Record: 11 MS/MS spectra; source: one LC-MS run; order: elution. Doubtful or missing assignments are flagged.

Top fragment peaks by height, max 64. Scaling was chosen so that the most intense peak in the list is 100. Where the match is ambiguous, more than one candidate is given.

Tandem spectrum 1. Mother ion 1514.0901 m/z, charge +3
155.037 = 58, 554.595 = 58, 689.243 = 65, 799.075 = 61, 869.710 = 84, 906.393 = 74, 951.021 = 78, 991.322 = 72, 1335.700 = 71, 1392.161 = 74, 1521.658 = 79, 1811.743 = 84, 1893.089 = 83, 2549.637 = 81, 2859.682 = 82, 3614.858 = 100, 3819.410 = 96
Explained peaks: 1335.700 (y20^2+)
Best candidate: (tmt)-EVVLSSNNMDMFSVSVFEDFIYWSDRTHANGSIK(tmt)R with an M+1 precursor
Reliability: 0.55
Next best: (tmt)-NTFC(cam)SGSDLNAVK(tmt)ALSTPESGVALSMFMQNTLTRFMR (prob. 0.10)
Another sequence also explains some of the peaks.

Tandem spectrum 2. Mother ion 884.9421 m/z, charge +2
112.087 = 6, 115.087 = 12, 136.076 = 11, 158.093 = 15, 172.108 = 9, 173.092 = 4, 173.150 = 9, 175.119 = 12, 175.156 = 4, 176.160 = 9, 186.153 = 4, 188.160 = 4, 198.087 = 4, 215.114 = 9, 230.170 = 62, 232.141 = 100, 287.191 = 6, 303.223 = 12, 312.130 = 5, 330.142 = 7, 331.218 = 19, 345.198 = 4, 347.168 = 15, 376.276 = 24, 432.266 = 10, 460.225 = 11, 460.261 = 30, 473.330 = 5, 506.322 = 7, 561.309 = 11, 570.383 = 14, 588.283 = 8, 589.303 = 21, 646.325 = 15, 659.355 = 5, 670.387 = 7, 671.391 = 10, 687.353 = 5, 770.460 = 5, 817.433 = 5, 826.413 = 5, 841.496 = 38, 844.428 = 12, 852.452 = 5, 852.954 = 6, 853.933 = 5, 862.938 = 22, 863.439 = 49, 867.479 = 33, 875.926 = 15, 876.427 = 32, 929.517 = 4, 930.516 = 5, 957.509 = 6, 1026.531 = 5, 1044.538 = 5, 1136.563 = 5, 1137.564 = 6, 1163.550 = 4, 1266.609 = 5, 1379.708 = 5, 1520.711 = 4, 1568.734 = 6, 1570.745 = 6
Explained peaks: 175.119 (y1), 232.141 (y2), 347.168 (y3), 331.218 (b1), 460.261 (b2), 589.303 (b3), 646.325 (b4), 844.428 (b6), 957.509 (b7), 1044.538 (b8), 158.093 (y1-NH3), 215.114 (y2-NH3), 330.142 (y3-NH3), 826.413 (b6-H2O), 1026.531 (b8-H2O), 303.223 (a1), 432.266 (a2), 561.309 (a3), 929.517 (a7), 112.087 (imm R-NH3), 136.076 (imm Y), 230.170 (cleaved tag), 930.516 (a7 isotope)
Best candidate: (tmt)-TEEGPTLSYGRDGR with an M+2 precursor
Reliability: 0.90
Calculated mass: 1765.8798 Da | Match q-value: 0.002 | Residues the ladder does not order: P5-T6, Y9-R11

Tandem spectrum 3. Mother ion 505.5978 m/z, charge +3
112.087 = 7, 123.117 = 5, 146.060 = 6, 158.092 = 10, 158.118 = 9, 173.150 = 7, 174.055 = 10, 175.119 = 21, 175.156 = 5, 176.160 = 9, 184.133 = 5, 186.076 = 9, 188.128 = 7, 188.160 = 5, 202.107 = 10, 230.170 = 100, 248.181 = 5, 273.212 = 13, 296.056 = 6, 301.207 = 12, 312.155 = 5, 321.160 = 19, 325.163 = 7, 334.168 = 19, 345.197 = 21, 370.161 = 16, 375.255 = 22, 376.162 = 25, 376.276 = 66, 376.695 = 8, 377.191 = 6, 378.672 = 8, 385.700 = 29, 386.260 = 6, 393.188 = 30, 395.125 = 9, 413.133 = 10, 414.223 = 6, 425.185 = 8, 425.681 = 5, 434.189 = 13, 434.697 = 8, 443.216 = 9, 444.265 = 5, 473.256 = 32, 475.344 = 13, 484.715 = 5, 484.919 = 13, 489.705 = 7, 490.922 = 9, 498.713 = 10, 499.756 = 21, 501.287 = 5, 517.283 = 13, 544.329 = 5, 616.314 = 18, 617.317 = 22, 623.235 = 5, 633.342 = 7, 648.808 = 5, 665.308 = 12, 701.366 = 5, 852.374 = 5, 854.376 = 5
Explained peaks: 376.276 (y1), 475.344 (y2), 385.700 (y4^2+), 443.216 (y5^2+), 499.756 (y6^2+), 301.207 (b1), 517.283 (b3), 376.695 (y4-H2O^2+), 377.191 (y4-NH3^2+), 434.697 (y5-NH3^2+), 273.212 (a1), 395.125 (internal-QE(ca)V), 230.170 (cleaved tag)
Best candidate: (tmt)-ATDLDQEVK(tmt), carrying a calcium ion in place of two protons (+37.947 Da) at an undetermined site
Reliability: 0.90
Species: Mus musculus

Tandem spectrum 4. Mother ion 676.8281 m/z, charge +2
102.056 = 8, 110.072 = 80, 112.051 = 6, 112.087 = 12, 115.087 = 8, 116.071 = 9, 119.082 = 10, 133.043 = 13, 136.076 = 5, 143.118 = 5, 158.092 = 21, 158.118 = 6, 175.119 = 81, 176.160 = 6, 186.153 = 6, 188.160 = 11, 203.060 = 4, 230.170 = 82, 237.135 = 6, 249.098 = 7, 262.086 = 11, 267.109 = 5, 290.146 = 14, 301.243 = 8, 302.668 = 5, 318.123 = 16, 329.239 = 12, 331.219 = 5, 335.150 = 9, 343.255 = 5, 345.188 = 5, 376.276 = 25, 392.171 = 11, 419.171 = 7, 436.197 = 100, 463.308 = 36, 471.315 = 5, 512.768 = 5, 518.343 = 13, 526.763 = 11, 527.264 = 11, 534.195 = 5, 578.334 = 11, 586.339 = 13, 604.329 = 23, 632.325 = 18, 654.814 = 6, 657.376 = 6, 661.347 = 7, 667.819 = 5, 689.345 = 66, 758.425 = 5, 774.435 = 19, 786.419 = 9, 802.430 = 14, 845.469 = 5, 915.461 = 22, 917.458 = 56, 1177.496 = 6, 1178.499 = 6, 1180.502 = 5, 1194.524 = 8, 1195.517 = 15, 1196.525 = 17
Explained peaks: 175.119 (y1), 335.150 (y2), 436.197 (y3), 331.219 (b1), 632.325 (b4), 689.345 (b5), 802.430 (b6), 917.458 (b7), 158.092 (y1-NH3), 318.123 (y2-NH3), 419.171 (y3-NH3), 534.195 (y4-NH3), 604.329 (a4), 661.347 (a5), 774.435 (a6), 667.819 (parent-H2O^2+), 112.087 (imm R-NH3), 133.043 (imm C(cam)), 230.170 (cleaved tag)
Best candidate: (tmt)-TD(-h2o)GFGIDTC(cam)R
Reliability: 0.85
Calculated mass: 1351.6393 Da | Mass error: +1.7 ppm | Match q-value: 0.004 | Species: Mus musculus | Residues the ladder does not order: D2-F4

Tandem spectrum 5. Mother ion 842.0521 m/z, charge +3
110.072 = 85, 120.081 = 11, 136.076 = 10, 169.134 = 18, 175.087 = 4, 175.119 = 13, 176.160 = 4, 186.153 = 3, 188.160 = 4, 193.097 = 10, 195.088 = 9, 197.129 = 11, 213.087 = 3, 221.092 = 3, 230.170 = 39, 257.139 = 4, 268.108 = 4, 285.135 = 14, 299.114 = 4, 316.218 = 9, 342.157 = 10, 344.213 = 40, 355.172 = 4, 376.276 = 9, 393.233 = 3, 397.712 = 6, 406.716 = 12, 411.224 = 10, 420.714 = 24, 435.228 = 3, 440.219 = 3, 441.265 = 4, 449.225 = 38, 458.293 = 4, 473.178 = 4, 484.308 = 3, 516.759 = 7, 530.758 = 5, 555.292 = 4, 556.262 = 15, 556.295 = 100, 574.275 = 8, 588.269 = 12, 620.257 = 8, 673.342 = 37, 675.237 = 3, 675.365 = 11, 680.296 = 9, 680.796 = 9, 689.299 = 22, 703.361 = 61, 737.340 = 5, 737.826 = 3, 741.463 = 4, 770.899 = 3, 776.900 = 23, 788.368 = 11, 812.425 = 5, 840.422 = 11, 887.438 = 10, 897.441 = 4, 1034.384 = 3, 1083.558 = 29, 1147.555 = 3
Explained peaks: 175.119 (y1), 737.340 (y5), 1147.555 (y9), 344.213 (b1), 441.265 (b2), 556.295 (b3), 703.361 (b4), 840.422 (b5), 420.714 (b5^2+), 897.441 (b6), 449.225 (b6^2+), 530.758 (b7^2+), 588.269 (b8^2+), 689.299 (b10^2+), 737.826 (b11^2+), 620.257 (y4-H2O), 440.219 (b6-H2O^2+), 680.296 (b10-H2O^2+), 316.218 (a1), 675.365 (a4), 812.425 (a5), 169.134 (internal-PV-CO), 193.097 (internal-GY-CO), 195.088 (internal-HG), 197.129 (internal-PV), 213.087 (internal-PD), 221.092 (internal-GY), 257.139 (internal-FH-CO), 285.135 (internal-FH), 342.157 (internal-FHG), 411.224 (internal-DPVV), 473.178 (internal-HGYD), 110.072 (imm H), 120.081 (imm F), 136.076 (imm Y), 230.170 (cleaved tag), 680.796 (b10-H2O^2+ isotope)
Best candidate: (tmt)-NPDFHGYDSDPVVDVW(diox)NMR
Reliability: 0.55
Next best: (tmt)-NPDFHGYDSDPVVDVWNM(diox)R (prob. 0.35)
The doubt is over which residue is modified.
Species: Mus musculus

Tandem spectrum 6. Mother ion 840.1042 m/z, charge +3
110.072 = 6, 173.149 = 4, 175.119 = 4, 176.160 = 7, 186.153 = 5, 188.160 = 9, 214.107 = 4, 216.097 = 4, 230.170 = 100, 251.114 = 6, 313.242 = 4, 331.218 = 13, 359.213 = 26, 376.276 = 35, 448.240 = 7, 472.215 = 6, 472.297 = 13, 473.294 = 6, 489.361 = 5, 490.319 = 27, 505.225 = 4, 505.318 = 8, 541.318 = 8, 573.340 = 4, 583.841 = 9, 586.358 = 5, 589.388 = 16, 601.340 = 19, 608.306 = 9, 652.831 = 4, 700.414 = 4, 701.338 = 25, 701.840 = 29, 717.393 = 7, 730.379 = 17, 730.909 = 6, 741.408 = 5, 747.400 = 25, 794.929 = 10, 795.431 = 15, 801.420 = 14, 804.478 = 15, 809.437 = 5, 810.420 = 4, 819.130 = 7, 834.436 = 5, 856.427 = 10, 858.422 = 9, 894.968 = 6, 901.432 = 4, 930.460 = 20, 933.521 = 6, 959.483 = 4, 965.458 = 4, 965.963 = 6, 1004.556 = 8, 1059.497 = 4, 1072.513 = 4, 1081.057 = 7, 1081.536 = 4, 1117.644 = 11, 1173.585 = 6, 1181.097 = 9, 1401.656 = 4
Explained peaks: 376.276 (y1), 490.319 (y2), 589.388 (y3), 804.478 (y5), 933.521 (y6), 1004.556 (y7), 1117.644 (y8), 794.929 (y12^2+), 894.968 (y14^2+), 959.483 (y15^2+), 359.213 (b1), 472.297 (b2), 601.340 (b3), 730.379 (b4), 801.420 (b5), 930.460 (b6), 1059.497 (b7), 608.306 (b8^2+), 701.338 (b10^2+), 901.432 (b14^2+), 965.458 (b15^2+), 473.294 (y2-NH3), 700.414 (y4-NH3), 331.218 (a1), 573.340 (a3), 834.436 (parent-NH3^3+), 216.097 (internal-SQ), 472.215 (internal-ERAD), 230.170 (cleaved tag), 701.840 (b10^2+ isotope), 795.431 (y12^2+ isotope), 965.963 (b15^2+ isotope)
Best candidate: (tmt)-ELEEAEERADIAESQVNK(tmt)
Reliability: 0.99
Calculated mass: 2517.2964 Da | Mass error: -2.2 ppm | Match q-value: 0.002 | Residues the ladder does not order: A9-D10

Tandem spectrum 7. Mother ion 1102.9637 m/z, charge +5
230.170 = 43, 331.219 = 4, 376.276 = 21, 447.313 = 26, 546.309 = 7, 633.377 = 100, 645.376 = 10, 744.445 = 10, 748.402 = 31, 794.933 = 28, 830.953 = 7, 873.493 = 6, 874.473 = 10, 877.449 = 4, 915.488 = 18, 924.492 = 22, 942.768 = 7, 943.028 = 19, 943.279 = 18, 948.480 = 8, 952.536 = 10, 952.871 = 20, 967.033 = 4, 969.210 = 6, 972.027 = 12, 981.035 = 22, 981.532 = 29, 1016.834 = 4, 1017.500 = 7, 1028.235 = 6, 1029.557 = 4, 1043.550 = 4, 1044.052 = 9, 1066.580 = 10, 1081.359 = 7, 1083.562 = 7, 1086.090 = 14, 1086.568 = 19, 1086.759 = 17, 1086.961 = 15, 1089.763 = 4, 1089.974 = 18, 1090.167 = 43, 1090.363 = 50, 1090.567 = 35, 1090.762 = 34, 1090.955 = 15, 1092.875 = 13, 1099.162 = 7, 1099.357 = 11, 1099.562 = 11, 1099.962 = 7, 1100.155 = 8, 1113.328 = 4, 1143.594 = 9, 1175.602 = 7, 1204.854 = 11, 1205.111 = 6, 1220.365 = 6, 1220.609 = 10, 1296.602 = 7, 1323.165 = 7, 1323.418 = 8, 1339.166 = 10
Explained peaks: 376.276 (y1), 447.313 (y2), 633.377 (y4), 748.402 (y5), 877.449 (y6), 948.480 (y7), 331.219 (b1), 546.309 (b3), 645.376 (b4), 744.445 (b5), 873.493 (b6), 794.933 (b10^2+), 924.492 (b13^2+), 981.035 (b14^2+), 1029.557 (b15^2+), 952.536 (b20^3+), 915.488 (b13-H2O^2+), 972.027 (b14-H2O^2+), 1089.763 (parent-CH4SO^5+), 1099.162 (parent-NH3^5+), 230.170 (cleaved tag), 952.871 (b20^3+ isotope), 981.532 (b14^2+ isotope), 1089.974 (parent-CH4SO^5+ isotope), 1090.167 (parent-CH4SO^5+ 2nd isotope), 1090.363 (parent-CH4SO^5+ 3rd isotope), 1099.357 (parent-NH3^5+ isotope), 1099.562 (parent-NH3^5+ 2nd isotope)
Best candidate: (tmt)-TTNVVEENK(tmt)DASTIPIPETK(tmt)PEDVK(tmt)DEC(cam)NM(ox)ENAEN(deam)GEAK(tmt) with an M+2 precursor
Reliability: 0.90
Calculated mass: 5507.7786 Da | Species: Mus musculus | Residues the ladder does not order: T2-N3, E7-D10, A11-T13, I16-K20, P21-N32, G36-E37

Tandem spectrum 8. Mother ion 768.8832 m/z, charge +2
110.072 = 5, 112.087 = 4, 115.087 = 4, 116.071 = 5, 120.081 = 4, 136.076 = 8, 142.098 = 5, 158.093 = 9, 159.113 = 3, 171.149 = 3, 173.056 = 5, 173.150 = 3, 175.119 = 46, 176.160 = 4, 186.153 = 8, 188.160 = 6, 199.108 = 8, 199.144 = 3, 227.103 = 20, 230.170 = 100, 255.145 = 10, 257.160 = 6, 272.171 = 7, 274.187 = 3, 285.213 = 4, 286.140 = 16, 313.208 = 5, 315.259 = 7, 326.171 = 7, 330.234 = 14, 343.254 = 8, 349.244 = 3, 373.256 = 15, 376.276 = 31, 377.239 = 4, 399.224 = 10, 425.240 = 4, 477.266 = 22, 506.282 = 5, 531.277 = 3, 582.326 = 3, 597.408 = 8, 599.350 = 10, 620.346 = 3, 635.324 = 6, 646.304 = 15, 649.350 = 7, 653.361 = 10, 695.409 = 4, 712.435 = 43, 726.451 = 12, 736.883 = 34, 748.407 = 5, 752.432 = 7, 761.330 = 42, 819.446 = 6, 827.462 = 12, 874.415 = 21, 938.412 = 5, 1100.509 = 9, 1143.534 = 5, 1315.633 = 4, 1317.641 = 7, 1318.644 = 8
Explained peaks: 175.119 (y1), 274.187 (y2), 373.256 (y3), 599.350 (y5), 712.435 (y6), 827.462 (y7), 938.412 (b5), 158.093 (y1-NH3), 257.160 (y2-NH3), 582.326 (y5-NH3), 695.409 (y6-NH3), 1143.534 (y9-NH3), 531.277 (b2-CH4SO), 646.304 (b3-CH4SO), 761.330 (b4-CH4SO), 874.415 (b5-CH4SO), 1100.509 (b7-CH4SO), 736.883 (parent-CH4SO^2+), 326.171 (internal-DLP), 425.240 (internal-PEVV), 112.087 (imm R-NH3), 230.170 (cleaved tag)
Best candidate: (tmt)-M(ox)W(diox)DDLPEVVR
Reliability: 0.90
Calculated mass: 1535.7493 Da | Mass error: +1.7 ppm | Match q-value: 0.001 | Species: Mus musculus | Residues the ladder does not order: M1-D3, P6-E7

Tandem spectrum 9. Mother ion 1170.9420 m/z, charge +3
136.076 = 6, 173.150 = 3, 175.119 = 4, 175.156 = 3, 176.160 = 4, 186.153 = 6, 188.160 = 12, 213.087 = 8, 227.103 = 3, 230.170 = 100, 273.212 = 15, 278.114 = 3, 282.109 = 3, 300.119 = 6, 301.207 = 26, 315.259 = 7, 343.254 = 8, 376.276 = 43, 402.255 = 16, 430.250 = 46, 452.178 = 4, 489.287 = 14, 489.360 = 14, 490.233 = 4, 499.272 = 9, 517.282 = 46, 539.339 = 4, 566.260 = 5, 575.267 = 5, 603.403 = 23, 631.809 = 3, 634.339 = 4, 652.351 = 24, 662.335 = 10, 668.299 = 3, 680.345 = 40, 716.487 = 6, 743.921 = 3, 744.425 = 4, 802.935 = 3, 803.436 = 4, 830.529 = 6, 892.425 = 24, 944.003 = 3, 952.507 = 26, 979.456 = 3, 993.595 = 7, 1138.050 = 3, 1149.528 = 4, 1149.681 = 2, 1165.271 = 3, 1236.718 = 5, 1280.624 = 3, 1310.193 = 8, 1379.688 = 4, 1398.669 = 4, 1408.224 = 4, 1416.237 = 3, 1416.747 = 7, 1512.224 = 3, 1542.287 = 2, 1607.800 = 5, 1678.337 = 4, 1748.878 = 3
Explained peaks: 376.276 (y1), 489.360 (y2), 603.403 (y3), 716.487 (y4), 830.529 (y5), 993.595 (y6), 1149.681 (y8), 1236.718 (y9), 802.935 (y12^2+), 952.507 (y15^2+), 1310.193 (y22^2+), 1416.237 (y24^2+), 301.207 (b1), 430.250 (b2), 517.282 (b3), 680.345 (b4), 892.425 (b6), 979.456 (b7), 1280.624 (b10), 1379.688 (b11), 1607.800 (b13), 1138.050 (b19^2+), 944.003 (y15-NH3^2+), 499.272 (b3-H2O), 662.335 (b4-H2O), 1149.528 (b9-H2O), 273.212 (a1), 402.255 (a2), 489.287 (a3), 652.351 (a4), 1165.271 (parent-NH3^3+), 213.087 (internal-PD), 278.114 (internal-YN), 282.109 (internal-PDS-H2O), 300.119 (internal-PDS), 136.076 (imm Y), 230.170 (cleaved tag), 803.436 (y12^2+ isotope), 1416.747 (y24^2+ isotope)
Best candidate: (tmt)-AESYPDSSTLVIDVAERD(-h2o)DSGVYNINLK(tmt)
Reliability: 0.40
Next best: (tmt)-AESYPDSSTLVIDVAERDD(-h2o)SGVYNINLK(tmt) (prob. 0.40)
The doubt is over which residue is modified.
Species: Mus musculus

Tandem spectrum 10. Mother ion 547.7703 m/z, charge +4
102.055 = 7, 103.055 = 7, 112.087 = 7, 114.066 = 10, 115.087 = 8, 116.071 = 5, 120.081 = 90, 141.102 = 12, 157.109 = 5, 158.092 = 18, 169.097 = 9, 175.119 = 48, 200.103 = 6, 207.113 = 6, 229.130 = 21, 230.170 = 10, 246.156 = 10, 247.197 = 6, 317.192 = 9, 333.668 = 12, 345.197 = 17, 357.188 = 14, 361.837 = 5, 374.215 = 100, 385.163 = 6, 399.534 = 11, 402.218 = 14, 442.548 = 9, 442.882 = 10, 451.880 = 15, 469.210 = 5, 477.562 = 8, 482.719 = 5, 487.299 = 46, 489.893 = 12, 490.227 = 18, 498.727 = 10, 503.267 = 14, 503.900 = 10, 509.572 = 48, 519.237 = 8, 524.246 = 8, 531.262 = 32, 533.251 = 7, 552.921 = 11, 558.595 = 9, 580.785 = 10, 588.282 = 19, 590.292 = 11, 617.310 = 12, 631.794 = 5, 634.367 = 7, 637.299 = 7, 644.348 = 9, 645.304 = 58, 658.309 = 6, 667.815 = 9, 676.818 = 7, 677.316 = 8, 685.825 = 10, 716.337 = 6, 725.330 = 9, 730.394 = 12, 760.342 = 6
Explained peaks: 175.119 (y1), 246.156 (y2), 317.192 (y3), 374.215 (y4), 487.299 (y5), 634.367 (y6), 631.794 (y11^2+), 345.197 (b1), 402.218 (b2), 531.262 (b3), 588.282 (b4), 645.304 (b5), 157.109 (y1-H2O), 158.092 (y1-NH3), 229.130 (y2-NH3), 357.188 (y4-NH3), 658.309 (y12-H2O^2+), 503.267 (a3), 617.310 (a5), 141.102 (internal-PA-CO), 169.097 (internal-PA), 200.103 (internal-GAA), 102.055 (imm E), 112.087 (imm R-NH3), 120.081 (imm F), 230.170 (cleaved tag)
Best candidate: (tmt)-DGEGGLPAFLENSFIGAAR, carrying a calcium ion in place of two protons (+37.947 Da) at an undetermined site
Reliability: 0.90
Species: Mus musculus

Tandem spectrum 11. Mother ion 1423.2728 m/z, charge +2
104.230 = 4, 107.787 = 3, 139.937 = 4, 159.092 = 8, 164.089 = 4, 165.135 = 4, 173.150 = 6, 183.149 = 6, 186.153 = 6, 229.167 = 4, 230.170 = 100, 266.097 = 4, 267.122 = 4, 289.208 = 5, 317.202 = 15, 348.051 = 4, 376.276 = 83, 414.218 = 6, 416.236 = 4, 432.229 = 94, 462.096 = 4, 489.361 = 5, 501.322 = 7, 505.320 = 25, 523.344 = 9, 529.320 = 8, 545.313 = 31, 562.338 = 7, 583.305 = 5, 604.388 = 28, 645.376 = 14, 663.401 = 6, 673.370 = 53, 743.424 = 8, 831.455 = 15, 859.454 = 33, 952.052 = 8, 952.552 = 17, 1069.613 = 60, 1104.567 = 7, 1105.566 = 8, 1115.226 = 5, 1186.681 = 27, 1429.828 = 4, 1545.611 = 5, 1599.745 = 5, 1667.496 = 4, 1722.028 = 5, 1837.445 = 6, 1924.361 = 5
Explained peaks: 376.276 (y1), 505.320 (y2), 604.388 (y3), 1186.681 (y9), 317.202 (b1), 432.229 (b2), 545.313 (b3), 673.370 (b4), 859.454 (b5), 414.218 (b2-H2O), 289.208 (a1), 645.376 (a4), 831.455 (a5), 583.305 (internal-PIGSLD), 159.092 (imm W), 230.170 (cleaved tag)
Best candidate: (tmt)-SDLQWMRGIGWVPIGSLDVEK(tmt) with an M+1 precursor
Reliability: 0.90
Calculated mass: 2843.5410 Da | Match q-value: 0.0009 | Species: Mus musculus | Residues the ladder does not order: M6-V12, P13-D18

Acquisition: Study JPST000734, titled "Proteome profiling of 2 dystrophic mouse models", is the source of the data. organism=Mus musculus. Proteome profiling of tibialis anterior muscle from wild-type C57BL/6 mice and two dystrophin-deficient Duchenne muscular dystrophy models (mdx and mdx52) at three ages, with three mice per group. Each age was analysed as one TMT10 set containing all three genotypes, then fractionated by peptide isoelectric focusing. The proteins had been digested by trypsin. Acquisition details: instrument Q Exactive, fragmentation HCD.